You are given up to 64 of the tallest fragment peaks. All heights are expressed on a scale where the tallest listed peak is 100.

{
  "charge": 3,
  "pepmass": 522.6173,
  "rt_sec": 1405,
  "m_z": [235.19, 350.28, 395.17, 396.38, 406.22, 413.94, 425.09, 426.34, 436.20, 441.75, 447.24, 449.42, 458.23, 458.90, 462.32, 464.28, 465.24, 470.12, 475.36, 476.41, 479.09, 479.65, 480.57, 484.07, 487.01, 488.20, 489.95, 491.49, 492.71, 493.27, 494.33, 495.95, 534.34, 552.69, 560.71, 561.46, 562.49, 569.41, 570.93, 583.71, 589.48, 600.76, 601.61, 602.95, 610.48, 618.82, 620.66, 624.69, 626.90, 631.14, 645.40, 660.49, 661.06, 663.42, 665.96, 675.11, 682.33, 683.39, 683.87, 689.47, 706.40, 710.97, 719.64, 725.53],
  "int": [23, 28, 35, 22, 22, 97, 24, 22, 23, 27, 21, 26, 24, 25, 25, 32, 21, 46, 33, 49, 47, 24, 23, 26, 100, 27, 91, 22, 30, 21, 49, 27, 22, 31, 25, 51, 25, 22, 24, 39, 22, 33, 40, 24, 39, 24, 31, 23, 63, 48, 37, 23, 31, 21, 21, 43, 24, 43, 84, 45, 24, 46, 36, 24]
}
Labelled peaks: no ion series assigned
Best hit: unassigned
Precursor neutral mass: 1564.830 Da

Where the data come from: Sample source (organism): Mus musculus. Experimental condition: material: SHH medulloblastoma tumor; health: SHH medulloblastoma; extract: Flag/HA tandem affinity purification, on-bead trypsin digest. Protein digestion was performed with trypsin. For these measurements the instrument was LTQ Orbitrap Velos and fragmentation was done by CID. MS2 resolution: low (0.5 m/z tolerance).